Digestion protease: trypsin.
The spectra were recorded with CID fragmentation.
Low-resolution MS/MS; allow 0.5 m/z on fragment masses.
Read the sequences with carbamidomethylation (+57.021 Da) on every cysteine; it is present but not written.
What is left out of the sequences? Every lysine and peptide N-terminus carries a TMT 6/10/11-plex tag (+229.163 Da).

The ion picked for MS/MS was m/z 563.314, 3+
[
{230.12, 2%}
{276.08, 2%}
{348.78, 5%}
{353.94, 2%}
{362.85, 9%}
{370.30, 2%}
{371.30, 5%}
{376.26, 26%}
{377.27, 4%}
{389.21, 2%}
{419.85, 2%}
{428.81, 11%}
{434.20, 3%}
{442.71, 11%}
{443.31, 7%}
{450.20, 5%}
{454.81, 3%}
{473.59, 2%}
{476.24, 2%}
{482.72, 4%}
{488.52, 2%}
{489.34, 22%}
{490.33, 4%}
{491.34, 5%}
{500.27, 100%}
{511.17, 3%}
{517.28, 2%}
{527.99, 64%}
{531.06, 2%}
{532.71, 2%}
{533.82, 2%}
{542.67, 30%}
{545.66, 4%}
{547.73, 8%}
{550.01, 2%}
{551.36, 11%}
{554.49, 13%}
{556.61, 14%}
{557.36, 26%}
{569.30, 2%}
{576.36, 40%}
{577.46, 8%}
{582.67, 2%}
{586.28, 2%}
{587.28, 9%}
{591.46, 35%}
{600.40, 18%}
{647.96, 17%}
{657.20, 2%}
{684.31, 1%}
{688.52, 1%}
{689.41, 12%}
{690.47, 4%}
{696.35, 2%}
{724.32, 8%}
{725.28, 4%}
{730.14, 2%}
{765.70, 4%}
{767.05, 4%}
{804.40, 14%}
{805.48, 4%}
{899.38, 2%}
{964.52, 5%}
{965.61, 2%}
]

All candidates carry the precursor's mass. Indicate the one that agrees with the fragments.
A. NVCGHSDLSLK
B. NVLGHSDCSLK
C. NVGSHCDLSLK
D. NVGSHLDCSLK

Candidate C. b and y ions matched to peaks: 11 for A, 7 for B, 17 for C and 14 for D.

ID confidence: 90%
Peaks accounted for: y1 = 376.26, y2 = 489.34, y3 = 576.36, y4 = 689.41, y5 = 804.40, y6 = 964.52, y6++ = 482.72, y7++ = 551.36, b2 = 443.31, b4 = 587.28, b5 = 724.32, b5++ = 362.85, b6++ = 442.71, b9++ = 600.40, b7-H2O++ = 491.34, b8-H2O++ = 547.73, b9-H2O++ = 591.46, b10-H2O++ = 647.96, b3 or b7++ = 500.27, y1 M+1 = 377.27, y2 M+1 = 490.33, y3 M+1 = 577.46, y4 M+1 = 690.47, b5 M+1 = 725.28, y5 M+1 = 805.48, y6 M+1 = 965.61